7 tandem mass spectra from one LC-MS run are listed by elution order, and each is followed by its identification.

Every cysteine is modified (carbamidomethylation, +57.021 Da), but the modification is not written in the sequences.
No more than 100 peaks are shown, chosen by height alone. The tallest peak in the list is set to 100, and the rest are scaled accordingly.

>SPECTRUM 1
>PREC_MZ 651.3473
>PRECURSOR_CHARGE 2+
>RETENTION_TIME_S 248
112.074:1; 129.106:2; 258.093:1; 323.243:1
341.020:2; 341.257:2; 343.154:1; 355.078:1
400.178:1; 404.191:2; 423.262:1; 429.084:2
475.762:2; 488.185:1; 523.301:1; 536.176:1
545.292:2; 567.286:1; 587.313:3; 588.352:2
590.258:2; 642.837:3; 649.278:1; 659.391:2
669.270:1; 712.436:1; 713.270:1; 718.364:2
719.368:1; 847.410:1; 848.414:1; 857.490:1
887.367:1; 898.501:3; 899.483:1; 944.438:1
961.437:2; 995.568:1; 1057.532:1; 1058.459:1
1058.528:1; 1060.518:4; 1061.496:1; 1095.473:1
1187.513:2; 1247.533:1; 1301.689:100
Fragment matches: y_3 +PCK 404.191 | y_5 +GE 590.258 | y_6 +K 718.364 | y_7 +E 847.410 | y_8 +N 961.437 | y_9 +V 1060.518 | b_3 +KLV 341.257 | b_6 +NEK 712.436 | b_8 +GE 898.501 | b_9 +P 995.568 | b_3-18 323.243 | parent-17^2 642.837 | parent 1301.689 | y_6+i 719.368 | y_7+i 848.414
Suggested sequence: KLVNEKGEPCK (very likely)
Elemental formula: C55H96N16O18S | Monoisotopic mass: 1300.6809 Da

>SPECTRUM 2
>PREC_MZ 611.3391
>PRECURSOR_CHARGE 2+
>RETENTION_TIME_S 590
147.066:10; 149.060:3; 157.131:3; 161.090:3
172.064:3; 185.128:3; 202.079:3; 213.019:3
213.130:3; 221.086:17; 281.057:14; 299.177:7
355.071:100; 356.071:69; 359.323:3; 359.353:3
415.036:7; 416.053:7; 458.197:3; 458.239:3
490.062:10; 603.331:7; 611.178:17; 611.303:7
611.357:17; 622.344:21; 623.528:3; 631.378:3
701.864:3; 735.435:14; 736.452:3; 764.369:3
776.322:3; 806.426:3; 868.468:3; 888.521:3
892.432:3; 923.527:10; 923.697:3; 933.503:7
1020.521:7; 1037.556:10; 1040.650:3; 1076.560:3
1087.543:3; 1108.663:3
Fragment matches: y_6 622.344 | y_7 +I 735.435 | y_10 +NST 1037.556 | b_2 +LA 185.128 | y_10-17 1020.521 | a_2 157.131
Suggested sequence: LANSTISTVSTK (very likely)
Elemental formula: C51H92N14O20 | Monoisotopic mass: 1220.6612 Da

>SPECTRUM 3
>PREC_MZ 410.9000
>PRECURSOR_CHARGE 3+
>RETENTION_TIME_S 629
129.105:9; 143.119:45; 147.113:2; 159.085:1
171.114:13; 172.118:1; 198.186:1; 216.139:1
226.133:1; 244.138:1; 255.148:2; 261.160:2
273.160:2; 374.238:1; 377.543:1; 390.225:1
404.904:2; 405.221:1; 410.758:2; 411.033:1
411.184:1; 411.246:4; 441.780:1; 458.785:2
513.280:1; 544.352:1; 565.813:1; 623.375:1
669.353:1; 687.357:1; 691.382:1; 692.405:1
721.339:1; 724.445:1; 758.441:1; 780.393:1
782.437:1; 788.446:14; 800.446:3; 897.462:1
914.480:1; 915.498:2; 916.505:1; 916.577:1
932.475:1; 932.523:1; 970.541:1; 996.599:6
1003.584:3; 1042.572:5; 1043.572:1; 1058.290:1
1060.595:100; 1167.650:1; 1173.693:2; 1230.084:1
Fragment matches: y_1 +K 147.113 | y_2 +N 261.160 | y_3 +I 374.238 | y_5 +GL 544.352 | y_6 +M[Oxidation] 691.382 | y_7 +P 788.446 | y_9 +SK 1003.584 | y_10 +G 1060.595 | y_11 +L 1173.693 | b_2 +GL 171.114 | b_7 687.357 | b_10 +GLI 970.541 | y_1-18 129.105 | y_7-64 724.445 | y_10-64 996.599 | y_10-18 1042.572 | b_7-18 669.353 | a_2 143.119 | parent-18^3 404.904 | parent-17^3 405.221 | internal GSK-18 255.148 | internal GSK 273.160 | b_2+i 172.118 | y_10-18+i 1043.572
Suggested sequence: GLGSKPM[Oxidation]GLINK (very likely)
Elemental formula: C53H95N15O16S | Monoisotopic mass: 1229.6802 Da

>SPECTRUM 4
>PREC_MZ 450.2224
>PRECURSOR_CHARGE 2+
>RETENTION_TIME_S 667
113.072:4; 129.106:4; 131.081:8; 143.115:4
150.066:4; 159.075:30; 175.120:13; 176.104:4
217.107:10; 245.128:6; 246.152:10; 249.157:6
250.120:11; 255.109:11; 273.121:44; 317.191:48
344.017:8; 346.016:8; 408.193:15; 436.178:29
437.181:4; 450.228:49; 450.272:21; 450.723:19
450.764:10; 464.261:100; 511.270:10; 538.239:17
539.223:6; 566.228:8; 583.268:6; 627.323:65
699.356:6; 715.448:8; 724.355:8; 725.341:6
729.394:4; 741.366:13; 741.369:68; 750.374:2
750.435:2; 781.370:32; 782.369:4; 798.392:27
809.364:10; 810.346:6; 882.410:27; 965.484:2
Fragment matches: y_1 +R 175.120 | y_2 +A 246.152 | y_3 +A 317.191 | y_4 +F 464.261 | y_5 +Y 627.323 | y_6 +N 741.369 | y_7 +G 798.392 | b_2 +TG 159.075 | b_3 +N 273.121 | b_4 +Y 436.178 | y_6-17 724.355 | y_7-17 781.370 | b_3-18 255.109 | b_5-17 566.228 | a_2 131.081 | a_3 245.128 | b_4+i 437.181 | y_7-17+i 782.369
Suggested sequence: TGNYFAAR (near certain)
Elemental formula: C40H58N12O12 | Monoisotopic mass: 898.4297 Da

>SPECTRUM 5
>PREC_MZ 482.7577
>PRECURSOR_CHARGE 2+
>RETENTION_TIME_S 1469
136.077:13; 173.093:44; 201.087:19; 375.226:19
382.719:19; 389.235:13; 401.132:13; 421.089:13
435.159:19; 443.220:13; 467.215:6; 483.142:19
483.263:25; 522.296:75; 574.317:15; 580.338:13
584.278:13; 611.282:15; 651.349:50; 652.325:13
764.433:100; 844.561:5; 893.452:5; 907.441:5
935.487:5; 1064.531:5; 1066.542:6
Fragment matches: y_5 651.349 | y_6 +L 764.433 | y_6^2 382.719 | b_2 +AE 201.087 | b_4 +LE 443.220 | a_2 173.093
Suggested sequence: AELESLFR (very likely)
Elemental formula: C43H69N11O14 | Monoisotopic mass: 963.5025 Da

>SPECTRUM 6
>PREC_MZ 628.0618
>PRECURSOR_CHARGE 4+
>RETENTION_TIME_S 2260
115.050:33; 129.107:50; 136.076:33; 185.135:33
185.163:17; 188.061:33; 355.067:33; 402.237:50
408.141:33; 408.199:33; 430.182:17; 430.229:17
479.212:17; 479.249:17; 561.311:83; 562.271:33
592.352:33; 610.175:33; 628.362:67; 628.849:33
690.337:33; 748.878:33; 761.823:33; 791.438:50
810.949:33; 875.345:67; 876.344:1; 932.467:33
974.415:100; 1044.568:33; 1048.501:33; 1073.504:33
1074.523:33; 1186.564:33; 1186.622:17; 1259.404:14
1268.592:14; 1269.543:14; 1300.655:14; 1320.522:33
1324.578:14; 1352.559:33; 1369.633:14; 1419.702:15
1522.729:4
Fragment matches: y_4 402.237 | y_5 +C 562.271 | y_6 +Q 690.337 | y_8 +EI 932.467 | b_7 875.345 | b_8 +V 974.415 | b_10 +VL 1186.564 | y_12-17 1419.702 | immonium Y 136.076 | b_7+i 876.344
Suggested sequence: KLCDENDVVLIYDEIQCGLGR (very likely)
Elemental formula: C106H173N29O37S2 | Monoisotopic mass: 2508.1989 Da

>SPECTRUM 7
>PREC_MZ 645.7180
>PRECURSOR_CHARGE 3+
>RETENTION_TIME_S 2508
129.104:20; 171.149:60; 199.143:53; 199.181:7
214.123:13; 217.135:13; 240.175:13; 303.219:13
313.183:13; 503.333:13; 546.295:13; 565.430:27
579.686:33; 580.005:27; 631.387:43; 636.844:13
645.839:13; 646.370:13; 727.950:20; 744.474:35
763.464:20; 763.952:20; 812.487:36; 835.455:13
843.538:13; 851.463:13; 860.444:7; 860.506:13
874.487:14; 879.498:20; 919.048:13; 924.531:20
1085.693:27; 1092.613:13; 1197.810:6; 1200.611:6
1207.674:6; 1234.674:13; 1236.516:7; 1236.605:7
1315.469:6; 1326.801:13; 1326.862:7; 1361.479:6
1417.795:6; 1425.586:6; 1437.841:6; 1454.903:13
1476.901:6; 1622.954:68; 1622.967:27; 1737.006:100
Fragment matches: y_2 +RK 303.219 | y_4 +SI 503.333 | y_5 +Q 631.387 | y_6 +I 744.474 | y_7 +V 843.538 | y_11 1326.801 | y_12^2 +Q 727.950 | y_13^2 +A 763.464 | y_14 +P 1622.954 | y_15 +N 1737.006 | b_2 +VV 199.143 | b_3 +N 313.183 | b_8 851.463 | b_10 +LQ 1092.613 | y_1-18 129.104 | y_12-17 1437.841 | y_15-17^2 860.506 | a_2 171.149
Suggested sequence: VVNPAQELLQVIQSIRK (near certain)
Elemental formula: C86H151N25O25 | Monoisotopic mass: 1934.1313 Da

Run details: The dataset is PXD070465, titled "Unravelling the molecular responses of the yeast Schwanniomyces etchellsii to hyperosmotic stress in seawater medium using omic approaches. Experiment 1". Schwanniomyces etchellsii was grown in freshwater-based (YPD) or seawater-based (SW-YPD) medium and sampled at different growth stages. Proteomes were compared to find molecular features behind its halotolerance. Recorded for this sample: organism: Schwanniomyces etchellsii; strain: CECT 11406; material: yeast cells. Digest: trypsin. The spectra were recorded on TripleTOF 6600+.